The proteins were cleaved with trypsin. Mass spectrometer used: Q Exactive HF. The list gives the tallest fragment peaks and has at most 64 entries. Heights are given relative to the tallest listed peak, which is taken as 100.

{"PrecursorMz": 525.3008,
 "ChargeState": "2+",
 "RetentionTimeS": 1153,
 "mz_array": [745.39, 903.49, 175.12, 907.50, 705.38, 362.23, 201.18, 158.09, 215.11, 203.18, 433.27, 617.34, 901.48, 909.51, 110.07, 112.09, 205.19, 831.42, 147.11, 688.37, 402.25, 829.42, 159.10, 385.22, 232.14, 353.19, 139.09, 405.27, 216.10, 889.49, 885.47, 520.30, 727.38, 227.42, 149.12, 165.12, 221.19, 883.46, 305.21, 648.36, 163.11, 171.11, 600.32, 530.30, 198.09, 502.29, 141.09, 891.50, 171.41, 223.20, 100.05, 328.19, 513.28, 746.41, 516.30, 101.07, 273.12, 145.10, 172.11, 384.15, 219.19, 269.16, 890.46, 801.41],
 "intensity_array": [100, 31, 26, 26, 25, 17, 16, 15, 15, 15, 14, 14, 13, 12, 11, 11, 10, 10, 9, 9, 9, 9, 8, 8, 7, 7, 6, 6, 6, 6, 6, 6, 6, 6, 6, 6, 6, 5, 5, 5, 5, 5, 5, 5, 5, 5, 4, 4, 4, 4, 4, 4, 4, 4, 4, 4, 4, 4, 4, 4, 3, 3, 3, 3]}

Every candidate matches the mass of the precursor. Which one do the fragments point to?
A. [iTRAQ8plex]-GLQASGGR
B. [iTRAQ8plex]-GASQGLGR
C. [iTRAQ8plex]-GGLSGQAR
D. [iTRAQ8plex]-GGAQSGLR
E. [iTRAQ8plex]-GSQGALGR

Which one? B, [iTRAQ8plex]-GASQGLGR. The matched b and y ions number 4 for A, 11 for B, 3 for C, 4 for D and 5 for E.

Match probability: 0.99
Assignments: 175.12 y1; 705.38 b5; 362.23 b1; 158.09 y1-NH3; 215.11 y2-NH3; 433.27 b2; 617.34 y6; 112.09 Imm-R-NH3; 688.37 y7; 402.25 y4; 385.22 y4-NH3; 232.14 y2; 405.27 a2; 520.30 b3; 648.36 b4; 600.32 y6-NH3; 530.30 y5; 502.29 b3-H2O; 328.19 y3-NH3; 513.28 y5-NH3; 516.30 prec-H2O++; 101.07 Imm-Q; 273.12 internal SQG